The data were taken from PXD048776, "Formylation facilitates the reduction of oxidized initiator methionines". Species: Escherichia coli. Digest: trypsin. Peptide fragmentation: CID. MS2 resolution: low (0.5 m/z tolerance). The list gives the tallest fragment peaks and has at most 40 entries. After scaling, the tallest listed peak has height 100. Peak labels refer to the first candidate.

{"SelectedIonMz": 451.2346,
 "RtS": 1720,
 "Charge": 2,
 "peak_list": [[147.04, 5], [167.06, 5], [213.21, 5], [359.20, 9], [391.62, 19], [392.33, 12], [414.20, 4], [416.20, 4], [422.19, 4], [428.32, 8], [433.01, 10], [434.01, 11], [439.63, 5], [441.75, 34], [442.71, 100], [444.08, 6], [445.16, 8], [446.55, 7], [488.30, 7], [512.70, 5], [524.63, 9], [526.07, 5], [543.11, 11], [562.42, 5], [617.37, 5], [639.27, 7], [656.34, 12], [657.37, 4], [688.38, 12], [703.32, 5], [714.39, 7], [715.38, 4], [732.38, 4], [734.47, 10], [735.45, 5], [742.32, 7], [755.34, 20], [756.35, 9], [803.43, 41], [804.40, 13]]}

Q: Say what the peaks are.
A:
* 441.75 = parent-H2O 2+
* 755.34 = b7
* 656.34 = b6
* 543.11 = b5
* 359.20 = y3
* 756.35 = b7 13C
* 639.27 = b6-NH3
* 444.08 = b4
* 526.07 = b5-NH3
* 147.04 = y1
* 416.20 = a4
* 657.37 = b6 13C

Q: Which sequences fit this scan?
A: EGQEVIVQ
P(correct): 95%

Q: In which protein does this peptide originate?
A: Ribonuclease E (rne, P21513), residues 96 to 103.

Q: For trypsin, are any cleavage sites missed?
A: No site was missed.